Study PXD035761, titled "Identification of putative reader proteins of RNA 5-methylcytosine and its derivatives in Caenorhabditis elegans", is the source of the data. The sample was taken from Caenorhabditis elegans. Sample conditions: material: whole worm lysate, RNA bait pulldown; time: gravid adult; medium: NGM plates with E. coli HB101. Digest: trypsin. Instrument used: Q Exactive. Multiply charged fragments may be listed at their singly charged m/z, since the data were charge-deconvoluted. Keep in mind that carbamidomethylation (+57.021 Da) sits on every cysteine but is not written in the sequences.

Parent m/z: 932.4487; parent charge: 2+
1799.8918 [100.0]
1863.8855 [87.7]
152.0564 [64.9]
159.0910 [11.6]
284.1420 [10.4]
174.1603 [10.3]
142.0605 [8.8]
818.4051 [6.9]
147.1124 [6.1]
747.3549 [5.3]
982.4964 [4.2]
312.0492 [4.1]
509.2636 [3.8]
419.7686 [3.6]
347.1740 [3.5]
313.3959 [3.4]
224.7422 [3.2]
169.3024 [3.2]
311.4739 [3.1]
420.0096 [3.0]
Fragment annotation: 147.1124 (y1), 818.4051 (y7), 747.3549 (b6), 982.4964 (b9-CH4SO), 1863.8855 (precursor), 159.0910 (imm. W)
Candidate: RM(ox)SQEVAIDALGDEWK (prob. 60%)